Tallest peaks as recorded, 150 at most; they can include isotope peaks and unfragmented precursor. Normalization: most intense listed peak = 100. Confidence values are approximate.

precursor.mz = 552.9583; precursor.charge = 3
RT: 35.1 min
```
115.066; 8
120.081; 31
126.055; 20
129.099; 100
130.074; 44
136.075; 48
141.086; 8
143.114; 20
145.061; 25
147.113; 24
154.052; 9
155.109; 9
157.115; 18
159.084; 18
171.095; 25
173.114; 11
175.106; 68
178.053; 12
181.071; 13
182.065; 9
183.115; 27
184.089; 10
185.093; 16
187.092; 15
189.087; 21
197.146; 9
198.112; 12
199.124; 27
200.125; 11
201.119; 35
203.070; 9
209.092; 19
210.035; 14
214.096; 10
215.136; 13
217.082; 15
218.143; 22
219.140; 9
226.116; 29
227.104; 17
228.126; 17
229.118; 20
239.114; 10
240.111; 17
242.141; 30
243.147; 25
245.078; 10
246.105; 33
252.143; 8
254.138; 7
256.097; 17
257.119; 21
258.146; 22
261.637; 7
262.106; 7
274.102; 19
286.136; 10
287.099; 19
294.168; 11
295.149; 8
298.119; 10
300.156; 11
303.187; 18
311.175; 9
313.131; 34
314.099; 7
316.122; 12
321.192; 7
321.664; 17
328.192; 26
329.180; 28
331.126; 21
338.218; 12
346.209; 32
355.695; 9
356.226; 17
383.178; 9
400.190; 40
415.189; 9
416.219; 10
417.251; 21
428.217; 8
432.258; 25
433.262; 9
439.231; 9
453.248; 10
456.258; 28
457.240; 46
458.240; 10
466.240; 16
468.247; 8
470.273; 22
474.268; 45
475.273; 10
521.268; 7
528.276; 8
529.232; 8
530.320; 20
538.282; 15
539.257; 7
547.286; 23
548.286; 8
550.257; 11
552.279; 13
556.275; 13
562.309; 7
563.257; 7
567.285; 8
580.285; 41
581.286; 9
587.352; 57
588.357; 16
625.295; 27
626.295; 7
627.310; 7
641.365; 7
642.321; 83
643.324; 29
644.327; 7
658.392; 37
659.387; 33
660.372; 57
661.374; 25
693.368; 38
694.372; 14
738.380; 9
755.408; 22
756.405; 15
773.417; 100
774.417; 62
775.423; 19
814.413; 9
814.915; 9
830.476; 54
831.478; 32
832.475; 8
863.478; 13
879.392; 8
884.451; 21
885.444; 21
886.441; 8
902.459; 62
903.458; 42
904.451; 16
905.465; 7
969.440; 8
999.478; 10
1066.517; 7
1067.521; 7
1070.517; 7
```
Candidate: NKLND[Carbamidomethyl]LEDALQQAK, 0.90
Modifications: carbamidomethylation on D5; Molecular formula: C69H117N21O26; Monoisotopic mass: 1655.8479 Da; Share of listed intensity explained: 34%; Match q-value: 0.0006; Organism: Homo sapiens; Order not shown by the fragments: N1-L3, Q12-A13
Labelled peaks: 147.113 y1, 226.116 b2-NH3, 300.156 internal-DAL, 321.664 b5++, 329.180 y3-NH3, 338.218 b3-H2O, 346.209 y3, 356.226 b3, 428.217 internal-DALQ, 453.248 b4-NH3, 456.258 y4-H2O, 457.240 y4-NH3, 458.240 y4-NH3 isotope, 470.273 b4, 474.268 y4, 475.273 y4 isotope, 528.276 internal-KLND[Carbamidomethyl], 547.286 p-NH3+++, 587.352 y5, 588.357 y5 isotope, 625.295 b5-NH3, 626.295 b5-NH3 isotope, 641.365 y6-NH3, 642.321 b5, 643.324 b5 isotope, 644.327 b5 2nd isotope, 658.392 y6, 738.380 b6-NH3, 755.408 b6, 756.405 b6 isotope, 773.417 y7, 774.417 y7 isotope, 775.423 y7 2nd isotope, 884.451 b7, 902.459 y8, 903.458 y8 isotope, 999.478 b8, 1070.517 b9

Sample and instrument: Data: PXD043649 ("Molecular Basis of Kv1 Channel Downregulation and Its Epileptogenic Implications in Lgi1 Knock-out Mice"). The biological source of the sample is Mus musculus. Experimental condition: extract: anti-Kv1.2 immunoprecipitate (CHAPS-solubilised). The peptides result from digestion with trypsin. Spectra were acquired on Q Exactive.